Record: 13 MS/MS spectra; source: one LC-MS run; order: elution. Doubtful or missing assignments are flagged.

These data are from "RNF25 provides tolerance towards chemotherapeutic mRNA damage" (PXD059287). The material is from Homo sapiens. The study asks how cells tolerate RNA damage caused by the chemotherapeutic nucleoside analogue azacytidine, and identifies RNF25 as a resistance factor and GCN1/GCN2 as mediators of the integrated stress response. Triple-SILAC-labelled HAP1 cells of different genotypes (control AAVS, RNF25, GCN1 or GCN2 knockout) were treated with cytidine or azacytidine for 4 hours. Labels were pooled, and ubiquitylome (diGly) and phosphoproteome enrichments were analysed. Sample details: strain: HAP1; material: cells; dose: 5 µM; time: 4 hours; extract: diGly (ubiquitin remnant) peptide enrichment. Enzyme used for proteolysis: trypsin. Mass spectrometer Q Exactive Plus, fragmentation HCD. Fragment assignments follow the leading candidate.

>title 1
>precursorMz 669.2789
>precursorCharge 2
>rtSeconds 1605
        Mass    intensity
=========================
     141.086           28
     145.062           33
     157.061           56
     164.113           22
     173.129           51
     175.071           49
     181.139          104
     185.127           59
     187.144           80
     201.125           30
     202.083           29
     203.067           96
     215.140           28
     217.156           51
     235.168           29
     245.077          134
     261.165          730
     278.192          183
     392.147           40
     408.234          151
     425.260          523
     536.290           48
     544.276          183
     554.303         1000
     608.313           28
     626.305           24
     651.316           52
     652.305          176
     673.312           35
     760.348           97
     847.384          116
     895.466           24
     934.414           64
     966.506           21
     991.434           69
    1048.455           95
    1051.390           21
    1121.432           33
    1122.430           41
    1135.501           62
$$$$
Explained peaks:
- y1, 185.13
- y4, 544.28
- y5, 673.31
- y6, 760.35
- y7, 847.38
- y8, 934.41
- y9, 991.43
- y10, 1048.46
- y11, 1135.50
- b2, 203.07
- a2, 175.07
Assignment: SDSGGSSSEPFDR(+10.01) (firm, 99%)
Elemental formula: C46[13C]6H78N12[15N]4O25 | Explained intensity: 20% | Bond coverage: 9 of 12 | From protein: Protein PRRC2A (PRRC2A, P48634) | Position in protein: 759-771

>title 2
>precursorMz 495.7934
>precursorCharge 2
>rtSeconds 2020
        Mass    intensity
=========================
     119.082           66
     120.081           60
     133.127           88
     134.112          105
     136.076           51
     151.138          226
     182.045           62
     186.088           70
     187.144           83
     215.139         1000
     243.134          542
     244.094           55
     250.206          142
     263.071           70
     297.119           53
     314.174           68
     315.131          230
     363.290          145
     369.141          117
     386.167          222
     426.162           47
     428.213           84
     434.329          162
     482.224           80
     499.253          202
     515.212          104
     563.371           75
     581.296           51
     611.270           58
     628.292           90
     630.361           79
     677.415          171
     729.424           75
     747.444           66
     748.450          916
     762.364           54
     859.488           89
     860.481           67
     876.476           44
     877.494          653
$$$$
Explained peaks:
- y1, 151.14
- y2, 250.21
- y3, 363.29
- y4, 434.33
- y5, 563.37
- y6, 677.42
- y7, 748.45
- y8, 877.49
- b2, 243.13
- b3, 314.17
- b4, 428.21
- b6, 628.29
- y1-H2O, 133.13
- y1-NH3, 134.11
- y8-H2O, 859.49
- b6-NH3, 611.27
- a2, 215.14
- int. AN, 186.09
- int. NE, 244.09
- int. EAN-H2O, 297.12
- int. EAN, 315.13
- int. ANEA, 386.17
Assignment: IEANEALVK(+4.03) (firm, 99%)
Elemental formula: C43H71[2H]4N11O15 | Explained intensity: 79% | Bond coverage: 8 of 8 | From protein: ATP synthase F(1) complex subunit delta, mitochondrial (ATP5F1D, P30049) | Position in protein: 157-165

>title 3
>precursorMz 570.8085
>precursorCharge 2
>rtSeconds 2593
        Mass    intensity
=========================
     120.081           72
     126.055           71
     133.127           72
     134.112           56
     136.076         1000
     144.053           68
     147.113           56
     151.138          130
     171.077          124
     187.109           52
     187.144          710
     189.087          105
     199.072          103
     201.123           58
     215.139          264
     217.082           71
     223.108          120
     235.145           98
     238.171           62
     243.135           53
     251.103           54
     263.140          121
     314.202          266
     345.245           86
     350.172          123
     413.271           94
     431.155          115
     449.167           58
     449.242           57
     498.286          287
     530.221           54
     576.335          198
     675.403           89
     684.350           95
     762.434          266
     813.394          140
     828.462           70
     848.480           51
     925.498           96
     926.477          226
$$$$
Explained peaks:
- y1, 151.14
- y2, 238.17
- y4, 498.29
- y6, 684.35
- y7, 813.39
- y8, 926.48
- b2, 215.14
- y1-H2O, 133.13
- y1-NH3, 134.11
- a2, 187.14
- int. YS-CO, 223.11
- int. LE, 243.14
- int. YS, 251.10
- immonium Y, 136.08
Assignment: TLLEADPYSK(+4.03) (firm, 99%)
Elemental formula: C51H77[2H]4N11O18 | Explained intensity: 56% | Bond coverage: 6 of 9 | From protein: Serine-protein kinase ATM (ATM, Q13315) | Position in protein: 1048-1057

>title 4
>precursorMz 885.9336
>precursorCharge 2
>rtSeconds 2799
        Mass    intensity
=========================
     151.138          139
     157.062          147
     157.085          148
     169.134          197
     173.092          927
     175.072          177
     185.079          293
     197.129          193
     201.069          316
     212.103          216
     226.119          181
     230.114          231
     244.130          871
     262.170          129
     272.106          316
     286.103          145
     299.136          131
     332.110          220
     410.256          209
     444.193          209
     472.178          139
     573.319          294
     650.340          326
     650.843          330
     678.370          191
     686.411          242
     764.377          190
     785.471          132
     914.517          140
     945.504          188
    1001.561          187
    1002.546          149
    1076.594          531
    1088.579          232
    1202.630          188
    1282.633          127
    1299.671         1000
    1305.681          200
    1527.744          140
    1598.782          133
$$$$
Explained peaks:
- y1, 151.14
- y4, 410.26
- y5, 573.32
- y6, 686.41
- y7, 785.47
- y8, 914.52
- y9, 1001.56
- y10, 1088.58
- y11, 1202.63
- y12, 1299.67
- y12(2+), 650.34
- y13, 1527.74
- y13(2+), 764.38
- y14, 1598.78
- b2, 173.09
- b3, 244.13
- y12-NH3, 1282.63
- b3-H2O, 226.12
- int. SS-H2O, 157.06
- int. SS, 175.07
- int. PN, 212.10
- int. PNS, 299.14
- y12(2+) 13C, 650.84
Assignment: TAAC[+125.0477]PNSSEVLYTSAK[+4.0251] (good, 90%)
From protein: Nesprin-2 (SYNE2, Q8WXH0) | Position in protein: 6158-6173

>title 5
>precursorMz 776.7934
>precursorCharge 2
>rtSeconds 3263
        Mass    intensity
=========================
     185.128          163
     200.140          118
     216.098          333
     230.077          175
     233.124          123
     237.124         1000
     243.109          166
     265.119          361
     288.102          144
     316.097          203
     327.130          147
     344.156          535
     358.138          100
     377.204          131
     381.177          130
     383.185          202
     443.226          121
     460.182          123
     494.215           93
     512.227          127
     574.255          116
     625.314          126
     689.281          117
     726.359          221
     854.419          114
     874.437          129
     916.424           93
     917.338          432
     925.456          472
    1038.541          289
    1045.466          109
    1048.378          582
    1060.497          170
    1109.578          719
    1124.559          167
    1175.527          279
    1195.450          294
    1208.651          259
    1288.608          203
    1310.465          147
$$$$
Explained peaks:
- y1, 185.13
- y4, 574.26
- y5, 689.28
- y6, 917.34
- y7, 1048.38
- y8, 1195.45
- y9, 1310.47
- b3, 243.11
- b4, 358.14
Assignment: GANDFMC[+125.0477]DEMER[+10.0083] (good, 90%)
From protein: T-complex protein 1 subunit alpha (TCP1, P17987) | Position in protein: 379-390

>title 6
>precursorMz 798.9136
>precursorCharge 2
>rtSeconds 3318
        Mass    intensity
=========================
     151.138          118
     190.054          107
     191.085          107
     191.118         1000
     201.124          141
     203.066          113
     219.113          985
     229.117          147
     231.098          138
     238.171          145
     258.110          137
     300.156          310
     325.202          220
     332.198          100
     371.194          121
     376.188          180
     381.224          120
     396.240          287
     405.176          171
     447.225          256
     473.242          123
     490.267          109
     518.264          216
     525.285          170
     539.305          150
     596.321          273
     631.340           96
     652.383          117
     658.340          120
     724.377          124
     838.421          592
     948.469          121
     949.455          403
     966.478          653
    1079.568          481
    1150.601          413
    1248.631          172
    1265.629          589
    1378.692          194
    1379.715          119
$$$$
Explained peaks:
- y1, 151.14
- y2, 238.17
- y3, 325.20
- y4, 396.24
- y5, 525.29
- y6, 596.32
- y7, 724.38
- y8, 838.42
- y9, 966.48
- y10, 1079.57
- y11, 1150.60
- y12, 1265.63
- b2, 219.11
- b3, 332.20
- b4, 447.23
- b5, 518.26
- b6, 631.34
- y9-H2O, 948.47
- y9-NH3, 949.46
- a2, 191.12
- a5, 490.27
- int. LD-CO, 201.12
- int. LD, 229.12
- int. LDA, 300.16
- int. FLD, 376.19
Assignment: AFLDALQNQAEASSK(+4.03) (firm, 99%)
Elemental formula: C68H105[2H]4N19O25 | Explained intensity: 80% | Bond coverage: 13 of 14 | From protein: Heat shock protein 75 kDa, mitochondrial (TRAP1, Q12931) | Position in protein: 182-196

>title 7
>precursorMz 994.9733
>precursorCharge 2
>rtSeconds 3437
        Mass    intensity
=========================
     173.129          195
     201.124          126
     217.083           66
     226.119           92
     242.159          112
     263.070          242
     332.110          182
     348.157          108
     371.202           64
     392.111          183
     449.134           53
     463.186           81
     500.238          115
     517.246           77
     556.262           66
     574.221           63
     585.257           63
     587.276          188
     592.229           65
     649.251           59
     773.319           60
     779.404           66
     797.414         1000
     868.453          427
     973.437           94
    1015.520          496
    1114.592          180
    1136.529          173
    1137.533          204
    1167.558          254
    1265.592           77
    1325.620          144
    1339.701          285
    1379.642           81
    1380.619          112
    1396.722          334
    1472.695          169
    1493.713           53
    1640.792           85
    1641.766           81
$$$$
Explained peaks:
- y10, 1167.56
- y12, 1325.62
- y13, 1472.70
- b5, 517.25
Assignment: MASNIFGTPEENQASWAK(+8.01) (tentative, 60%)

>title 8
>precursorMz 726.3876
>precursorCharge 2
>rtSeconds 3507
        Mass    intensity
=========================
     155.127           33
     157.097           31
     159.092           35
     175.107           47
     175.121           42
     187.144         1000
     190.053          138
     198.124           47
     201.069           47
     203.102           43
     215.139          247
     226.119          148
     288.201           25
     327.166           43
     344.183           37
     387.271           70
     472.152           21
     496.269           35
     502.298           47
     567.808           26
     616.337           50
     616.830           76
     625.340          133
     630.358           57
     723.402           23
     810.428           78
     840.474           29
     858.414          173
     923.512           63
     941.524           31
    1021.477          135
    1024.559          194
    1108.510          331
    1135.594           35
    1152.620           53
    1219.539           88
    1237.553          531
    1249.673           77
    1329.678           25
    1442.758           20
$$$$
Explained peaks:
- y1, 155.13
- y3, 496.27
- y5, 723.40
- y6, 810.43
- y7, 923.51
- y8, 1024.56
- y9, 1152.62
- y10, 1249.67
- y10(2+), 625.34
- b2, 203.10
- y9-NH3, 1135.59
- y9-H2O(2+), 567.81
- y10-H2O(2+), 616.34
- y10-NH3(2+), 616.83
- a2, 175.11
- int. TPQ, 327.17
Assignment: TTPQTLSNLC[+125.0477]LK[+8.0142] (good, 90%)
From protein: Protein argonaute-2 (AGO2, Q9UKV8) | Position in protein: 555-566

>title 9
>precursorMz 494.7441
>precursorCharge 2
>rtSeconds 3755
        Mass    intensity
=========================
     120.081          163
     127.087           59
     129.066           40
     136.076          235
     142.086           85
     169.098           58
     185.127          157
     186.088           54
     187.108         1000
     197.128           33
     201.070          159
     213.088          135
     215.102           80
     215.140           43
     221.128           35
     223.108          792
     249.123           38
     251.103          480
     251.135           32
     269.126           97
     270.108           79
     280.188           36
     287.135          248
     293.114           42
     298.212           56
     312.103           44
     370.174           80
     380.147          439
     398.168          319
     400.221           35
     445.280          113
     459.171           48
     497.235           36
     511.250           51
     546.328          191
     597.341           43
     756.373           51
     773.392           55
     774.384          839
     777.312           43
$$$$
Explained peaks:
- y1, 185.13
- y2, 298.21
- y3, 445.28
- y4, 546.33
- y5, 774.38
- b2, 215.10
- y5-H2O, 756.37
- a2, 187.11
- int. TF-CO, 221.13
- int. TF, 249.12
- immonium F, 120.08
Assignment: DVC[+125.0477]TFLR[+10.0083] (good, 90%)
From protein: Cytochrome c1, heme protein, mitochondrial (CYC1, P08574) | Position in protein: 269-275

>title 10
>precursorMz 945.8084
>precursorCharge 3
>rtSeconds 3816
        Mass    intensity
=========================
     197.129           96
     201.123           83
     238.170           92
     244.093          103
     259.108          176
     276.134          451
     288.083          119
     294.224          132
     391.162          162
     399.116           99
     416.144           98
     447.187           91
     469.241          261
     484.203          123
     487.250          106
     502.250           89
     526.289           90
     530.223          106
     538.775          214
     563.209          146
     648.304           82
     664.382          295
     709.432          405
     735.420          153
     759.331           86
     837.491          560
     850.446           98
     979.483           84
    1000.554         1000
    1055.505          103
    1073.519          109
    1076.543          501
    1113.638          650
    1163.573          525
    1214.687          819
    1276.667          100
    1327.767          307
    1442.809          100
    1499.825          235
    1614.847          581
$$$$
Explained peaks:
- y2, 238.17
- y6, 664.38
- y7, 735.42
- y8, 850.45
- y9, 979.48
- y10, 1076.54
- y10(2+), 538.78
- y11, 1163.57
- y12, 1276.67
- b2, 201.12
- b6, 487.25
- b6-H2O, 469.24
- int. PYGE, 447.19
- int. PVIES, 526.29
Assignment: SLGTGAPVIESPYGETISPEDAPESISK(+4.03) (good, 90%)
Elemental formula: C123H191[2H]4N29O47 | Explained intensity: 28% | Bond coverage: 10 of 27 | From protein: Cleavage stimulation factor subunit 2 (CSTF2, P33240) | Position in protein: 103-130

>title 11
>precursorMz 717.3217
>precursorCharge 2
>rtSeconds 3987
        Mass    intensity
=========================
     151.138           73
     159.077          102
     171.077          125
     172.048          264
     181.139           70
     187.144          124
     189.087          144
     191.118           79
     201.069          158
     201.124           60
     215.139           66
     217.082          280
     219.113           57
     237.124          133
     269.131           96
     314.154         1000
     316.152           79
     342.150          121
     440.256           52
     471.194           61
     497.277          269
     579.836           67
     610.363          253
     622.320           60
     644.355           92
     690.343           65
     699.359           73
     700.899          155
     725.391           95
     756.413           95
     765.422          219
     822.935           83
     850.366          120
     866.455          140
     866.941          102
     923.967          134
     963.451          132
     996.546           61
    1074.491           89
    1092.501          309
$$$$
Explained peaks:
- y1, 151.14
- y5, 622.32
- y6, 850.37
- y7, 963.45
- y8, 1092.50
- b2, 342.15
- b3, 471.19
- y8-H2O, 1074.49
- a1, 201.07
- a2, 314.15
Assignment: C[+125.0477]IELC[+125.0477]C[+125.0477]GSVK[+4.0251] (fair, 65%)

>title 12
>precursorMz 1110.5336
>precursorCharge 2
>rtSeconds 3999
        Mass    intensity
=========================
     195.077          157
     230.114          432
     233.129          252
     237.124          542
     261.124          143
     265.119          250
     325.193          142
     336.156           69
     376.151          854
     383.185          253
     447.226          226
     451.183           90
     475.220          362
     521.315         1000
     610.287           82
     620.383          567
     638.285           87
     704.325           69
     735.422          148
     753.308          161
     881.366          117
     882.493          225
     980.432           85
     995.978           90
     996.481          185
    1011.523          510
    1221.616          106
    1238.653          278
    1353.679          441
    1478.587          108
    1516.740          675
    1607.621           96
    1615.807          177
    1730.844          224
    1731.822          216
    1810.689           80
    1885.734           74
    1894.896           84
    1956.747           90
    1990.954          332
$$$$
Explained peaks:
- y3, 325.19
- y5, 521.32
- y6, 620.38
- y9, 1011.52
- y11, 1238.65
- y12, 1353.68
- y13, 1516.74
- y14, 1615.81
- y15, 1730.84
- y17, 1990.95
- y17(2+), 995.98
- b2, 230.11
- b6, 704.33
- y11-NH3, 1221.62
- int. PY-CO, 233.13
- int. PY, 261.12
- int. PYD, 376.15
- int. PYDV, 475.22
- int. PYDVY, 638.29
- int. PYDVYD, 753.31
- y17(2+) 13C, 996.48
Assignment: TQPYDVYDQVEFDVPVGSR(+6.02) (firm, 99%)
Elemental formula: C93[13C]6H144N24O34 | Explained intensity: 70% | Bond coverage: 10 of 18 | From protein: NADH dehydrogenase [ubiquinone] iron-sulfur protein 2, mitochondrial (NDUFS2, O75306) | Position in protein: 305-323

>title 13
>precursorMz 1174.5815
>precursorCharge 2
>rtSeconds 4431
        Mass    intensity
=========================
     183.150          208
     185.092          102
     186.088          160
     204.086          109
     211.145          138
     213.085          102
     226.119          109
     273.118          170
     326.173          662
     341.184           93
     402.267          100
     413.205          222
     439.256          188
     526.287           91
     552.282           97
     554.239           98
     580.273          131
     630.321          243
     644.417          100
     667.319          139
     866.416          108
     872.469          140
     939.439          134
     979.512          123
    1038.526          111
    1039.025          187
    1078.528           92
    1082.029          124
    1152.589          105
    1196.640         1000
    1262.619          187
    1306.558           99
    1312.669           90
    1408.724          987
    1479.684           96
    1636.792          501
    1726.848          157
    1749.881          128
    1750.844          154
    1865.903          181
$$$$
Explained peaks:
- y4, 402.27
- y5, 644.42
- y6, 872.47
- y9, 1196.64
- y11, 1408.72
- y12, 1636.79
- y13, 1749.88
- b2, 186.09
- b3, 273.12
- b8, 939.44
- y13-H2O(2+), 866.42
- b6-H2O, 580.27
- int. PL-CO, 183.15
- int. SP, 185.09
- int. PL, 211.15
- int. PLD, 326.17
- int. SPLD, 413.21
- int. PLDL, 439.26
- int. PLDLC[+125.0477], 667.32
Assignment: GQSPLDLC[+125.0477]PDPNLC[+125.0477]K[+114.0429]ALAK with an M+1 precursor (good, 90%)
From protein: E3 ubiquitin-protein ligase MIB1 (MIB1, Q86YT6) | Position in protein: 773-791